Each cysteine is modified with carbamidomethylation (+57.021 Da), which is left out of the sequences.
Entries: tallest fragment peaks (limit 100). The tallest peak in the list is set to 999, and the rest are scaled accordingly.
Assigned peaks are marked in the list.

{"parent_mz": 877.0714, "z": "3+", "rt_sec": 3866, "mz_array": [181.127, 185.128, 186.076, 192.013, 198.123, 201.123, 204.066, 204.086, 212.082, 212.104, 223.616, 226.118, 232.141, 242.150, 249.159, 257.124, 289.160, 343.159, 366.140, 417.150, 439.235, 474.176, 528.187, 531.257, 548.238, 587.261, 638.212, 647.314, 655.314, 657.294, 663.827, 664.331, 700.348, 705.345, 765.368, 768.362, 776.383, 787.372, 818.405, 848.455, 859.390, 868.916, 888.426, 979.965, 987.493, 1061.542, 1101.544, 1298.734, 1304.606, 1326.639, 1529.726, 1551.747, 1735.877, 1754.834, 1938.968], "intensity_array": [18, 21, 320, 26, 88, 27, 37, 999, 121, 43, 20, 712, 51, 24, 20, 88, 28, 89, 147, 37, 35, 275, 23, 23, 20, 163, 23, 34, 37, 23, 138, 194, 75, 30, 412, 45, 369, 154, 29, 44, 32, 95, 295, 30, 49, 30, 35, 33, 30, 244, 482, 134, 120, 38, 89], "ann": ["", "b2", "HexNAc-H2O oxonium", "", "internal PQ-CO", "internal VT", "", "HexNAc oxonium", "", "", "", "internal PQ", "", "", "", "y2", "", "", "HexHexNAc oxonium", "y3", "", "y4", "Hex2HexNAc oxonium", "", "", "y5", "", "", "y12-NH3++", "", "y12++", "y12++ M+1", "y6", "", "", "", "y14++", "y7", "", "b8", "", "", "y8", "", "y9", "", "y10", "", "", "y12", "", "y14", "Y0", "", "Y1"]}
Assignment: ALPQPQN(HexNAc2Hex3)VTSLLGCTH as its M+1 isotope
P(correct): 0.90
Next best: none close
Molecular formula: C108H178N24O49S; Calculated mass: 2627.1895 Da; Intensity explained: 72%; Observed mass: 2628.192 Da (M+1 peak); Residues whose order the peaks leave open: A1-L2, P3-Q4, P5-Q6, T15-H16

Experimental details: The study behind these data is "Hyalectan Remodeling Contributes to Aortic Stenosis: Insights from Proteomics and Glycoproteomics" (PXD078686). Sample from Homo sapiens. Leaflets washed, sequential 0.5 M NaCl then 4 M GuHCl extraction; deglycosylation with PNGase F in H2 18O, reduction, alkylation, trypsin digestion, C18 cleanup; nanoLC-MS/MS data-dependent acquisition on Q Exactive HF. The sample: material: aortic valve leaflet; extract: 4 M guanidine hydrochloride extract (core matrisome), deglycosylated. The digesting enzyme was trypsin. Recorded with HCD fragmentation (instrument: Q Exactive HF).